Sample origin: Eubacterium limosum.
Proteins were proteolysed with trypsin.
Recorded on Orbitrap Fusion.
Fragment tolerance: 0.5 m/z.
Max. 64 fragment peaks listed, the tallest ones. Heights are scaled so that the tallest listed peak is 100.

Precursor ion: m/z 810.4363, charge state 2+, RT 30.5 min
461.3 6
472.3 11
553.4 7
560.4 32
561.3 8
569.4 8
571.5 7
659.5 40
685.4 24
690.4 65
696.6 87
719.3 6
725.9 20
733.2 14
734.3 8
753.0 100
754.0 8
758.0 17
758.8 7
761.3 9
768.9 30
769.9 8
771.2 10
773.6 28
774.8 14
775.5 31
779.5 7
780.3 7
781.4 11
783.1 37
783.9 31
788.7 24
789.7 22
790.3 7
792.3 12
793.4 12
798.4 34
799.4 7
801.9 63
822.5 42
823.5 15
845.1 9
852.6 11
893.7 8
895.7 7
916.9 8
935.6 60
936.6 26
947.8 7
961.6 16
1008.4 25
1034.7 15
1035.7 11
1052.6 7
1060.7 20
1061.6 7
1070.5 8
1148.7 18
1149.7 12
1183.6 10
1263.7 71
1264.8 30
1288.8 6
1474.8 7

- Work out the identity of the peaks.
  461.3 -> y4; 472.3 -> b4; 560.4 -> y5; 561.3 -> y5 isotope; 569.4 -> b5-NH3; 659.5 -> y6; 685.4 -> b6; 696.6 -> y12 2+; 753.0 -> y13 2+; 781.4 -> b7-NH3; 798.4 -> b7; 799.4 -> b7 isotope; 801.9 -> p-H2O 2+; 822.5 -> y7; 823.5 -> y7 isotope; 935.6 -> y8; 936.6 -> y8 isotope; 961.6 -> b8; 1034.7 -> y9; 1035.7 -> y9 isotope; 1060.7 -> b9; 1061.6 -> b9 isotope; 1148.7 -> y10; 1149.7 -> y10 isotope; 1263.7 -> y11; 1264.8 -> y11 isotope

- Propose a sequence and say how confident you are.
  {"DLKDNVLYVVQGEK": "99%"}

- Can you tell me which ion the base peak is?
  The ion observed at m/z 753.0 is y13 2+. It represents the last 13 residues (LKDNVLYVVQGEK), charge 2+.